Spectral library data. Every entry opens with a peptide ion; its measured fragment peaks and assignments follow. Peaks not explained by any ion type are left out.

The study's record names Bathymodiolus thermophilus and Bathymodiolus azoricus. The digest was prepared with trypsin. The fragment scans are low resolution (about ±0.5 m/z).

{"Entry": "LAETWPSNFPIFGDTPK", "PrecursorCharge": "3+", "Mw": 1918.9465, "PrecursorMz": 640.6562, "msms": [[437.96,654,"y8++"],[511.47,148,"y9++"],[514.83,78,"b9-H2O++"],[517.32,211,"y5"],[518.32,71,"y5 isotope"],[523.98,361,"b9++"],[568.65,179,"y10++"],[572.43,212,"b10++"],[601.38,406,"b5"],[602.45,128,"b5 isotope"],[629.18,504,"b11++"],[660.66,999,"y12++"],[664.42,322,"y6"],[665.42,135,"y6 isotope"],[702.53,90,"b12++"],[777.60,132,"y7"],[785.46,275,"b7"],[868.70,104,"y15++"],[874.56,702,"y8"],[875.58,254,"y8 isotope"],[899.49,162,"b8"],[900.55,79,"b8 isotope"],[1046.53,199,"b9"],[1047.68,118,"b9 isotope"]]}
Probability correct: 99%

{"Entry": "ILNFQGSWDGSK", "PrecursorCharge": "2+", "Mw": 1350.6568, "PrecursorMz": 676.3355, "msms": [[227.16,127,"b2"],[341.40,336,"b3"],[460.37,243,"a4"],[488.28,266,"b4"],[563.22,482,"y10++"],[592.23,137,"y5"],[599.44,169,"b5-NH3"],[616.22,326,"b5"],[619.77,169,"y11++"],[667.55,815,"precursor-H2O++"],[718.37,110,"y7-H2O"],[736.36,984,"y7"],[737.38,487,"y7 isotope"],[864.43,519,"y8"],[865.48,323,"y8 isotope"],[1011.46,472,"y9"],[1012.47,166,"y9 isotope"],[1061.52,194,"b9"],[1125.54,999,"y10"],[1126.56,487,"y10 isotope"]]}
Probability correct: 99%

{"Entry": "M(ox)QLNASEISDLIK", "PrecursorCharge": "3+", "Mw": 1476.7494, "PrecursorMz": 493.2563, "msms": [[331.34,418,"b6++"],[344.80,319,"y6++"],[386.92,711,"b7-H2O++"],[409.45,127,"y7++"],[452.55,669,"b8++ or y8++"],[503.31,102,"b4"],[574.33,789,"b5"],[575.35,999,"y5"],[576.43,178,"y5 isotope"],[609.91,213,"b11++"],[666.60,854,"b12++"],[688.45,971,"y6"],[689.51,177,"y6 isotope"],[790.37,635,"b7"],[791.38,416,"b7 isotope"],[817.56,416,"y7"]]}
Probability correct: 99%